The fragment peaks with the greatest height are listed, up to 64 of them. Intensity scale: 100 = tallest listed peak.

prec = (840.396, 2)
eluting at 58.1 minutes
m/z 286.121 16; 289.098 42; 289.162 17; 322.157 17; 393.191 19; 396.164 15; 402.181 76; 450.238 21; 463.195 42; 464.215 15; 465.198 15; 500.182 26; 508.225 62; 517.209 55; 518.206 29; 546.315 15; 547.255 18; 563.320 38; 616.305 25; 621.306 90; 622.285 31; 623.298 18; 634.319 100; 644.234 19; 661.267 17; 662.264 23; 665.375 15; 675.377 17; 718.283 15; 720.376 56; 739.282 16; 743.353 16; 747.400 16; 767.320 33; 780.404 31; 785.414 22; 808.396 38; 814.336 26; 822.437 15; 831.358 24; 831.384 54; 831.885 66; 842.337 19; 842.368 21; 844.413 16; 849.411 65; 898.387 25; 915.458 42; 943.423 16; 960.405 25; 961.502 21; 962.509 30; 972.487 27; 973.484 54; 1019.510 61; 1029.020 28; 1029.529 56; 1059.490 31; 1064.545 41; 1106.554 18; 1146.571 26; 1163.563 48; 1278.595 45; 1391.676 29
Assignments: 322.157 -> y2 +M(ox)R, 393.191 -> y3 +A, 508.225 -> y4 +D, 621.306 -> y5 +I, 720.376 -> y6 +V, 849.411 -> y7 +E, 962.509 -> y8 +L, 1019.510 -> y9 +G, 1106.554 -> y10 +S, 1163.563 -> y11 +G, 1278.595 -> y12 +D, 1391.676 -> y13 +L, 289.098 -> b2 +C(pam)N, 402.181 -> b3 +L, 517.209 -> b4 +D, 661.267 -> b6 +GS, 718.283 -> b7 +G, 831.358 -> b8 +L, 960.405 -> b9 +E, 1059.490 -> b10 +V, 785.414 -> y7-CH4SO, 500.182 -> b4-NH3, 644.234 -> b6-NH3, 814.336 -> b8-NH3, 808.396 -> precursor-CH4SO²⁺, 831.384 -> precursor-H2O²⁺, 831.885 -> precursor-NH3²⁺
Peptide call: C(pam)NLDGSGLEVIDAM(ox)R [confident, 99%]
Formula: C67H114N20O26S2 | Calculated mass: 1678.7655 Da | Cleavages seen: 12 of 14 | From protein: Prolow-density lipoprotein receptor-related protein 1 (LRP1, Q07954) | Species: Homo sapiens | Neutral mass: 1678.777 Da | Order not shown by the fragments: C1-N2, M14-R15

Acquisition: The sample derives from Homo sapiens. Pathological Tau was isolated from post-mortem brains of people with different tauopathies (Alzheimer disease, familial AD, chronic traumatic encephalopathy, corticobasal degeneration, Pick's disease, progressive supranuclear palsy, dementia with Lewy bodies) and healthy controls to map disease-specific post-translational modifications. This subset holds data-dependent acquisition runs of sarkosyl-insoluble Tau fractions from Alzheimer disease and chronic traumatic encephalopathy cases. Recorded for this sample: material: cerebral cortex; clinical group: chronic traumatic encephalopathy; extract: sarkosyl-insoluble fraction. Proteolysis: trypsin. Measurements were performed with timsTOF Pro as the instrument.